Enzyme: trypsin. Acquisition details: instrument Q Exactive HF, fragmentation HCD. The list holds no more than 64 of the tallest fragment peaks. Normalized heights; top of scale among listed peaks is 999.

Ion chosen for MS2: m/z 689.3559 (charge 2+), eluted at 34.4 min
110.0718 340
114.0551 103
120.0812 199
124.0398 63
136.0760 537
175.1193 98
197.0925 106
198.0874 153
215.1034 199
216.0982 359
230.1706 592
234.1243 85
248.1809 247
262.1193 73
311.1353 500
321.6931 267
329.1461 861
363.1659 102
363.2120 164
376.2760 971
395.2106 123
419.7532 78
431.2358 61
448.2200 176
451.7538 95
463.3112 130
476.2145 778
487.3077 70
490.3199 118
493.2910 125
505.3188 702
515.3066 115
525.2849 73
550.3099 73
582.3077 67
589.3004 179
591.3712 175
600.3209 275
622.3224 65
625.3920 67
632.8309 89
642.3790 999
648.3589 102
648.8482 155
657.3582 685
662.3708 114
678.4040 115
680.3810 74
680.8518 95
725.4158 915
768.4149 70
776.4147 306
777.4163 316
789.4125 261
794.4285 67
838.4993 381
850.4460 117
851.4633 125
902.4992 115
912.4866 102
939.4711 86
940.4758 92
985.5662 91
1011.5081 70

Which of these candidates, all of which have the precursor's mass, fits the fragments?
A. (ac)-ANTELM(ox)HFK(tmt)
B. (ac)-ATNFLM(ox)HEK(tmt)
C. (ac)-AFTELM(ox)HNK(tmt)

B

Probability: 0.99
Assignments: 110.0718 is imm. H, 114.0551 is b1, 120.0812 is imm. F, 197.0925 is b2-H2O, 198.0874 is int(TN-H2O), 215.1034 is b2, 216.0982 is int(TN), 230.1706 is whole tag, 234.1243 is int(NF-CO), 262.1193 is int(NF), 311.1353 is b3-H2O, 329.1461 is b3, 363.1659 is int(TNF), 363.2120 is y4-CH4SO++, 376.2760 is y1, 395.2106 is y4++, 419.7532 is y5-CH4SO++, 448.2200 is a4, 451.7538 is y5++, 476.2145 is b4, 487.3077 is y2-H2O, 493.2910 is y6-CH4SO++, 505.3188 is y2, 525.2849 is y6++, 550.3099 is y7-CH4SO++, 582.3077 is y7++, 589.3004 is b5, 632.8309 is y8++, 642.3790 is y3, 657.3582 is precursor-CH4SO++, 725.4158 is y4-CH4SO, 789.4125 is y4, 838.4993 is y5-CH4SO, 902.4992 is y5, 985.5662 is y6-CH4SO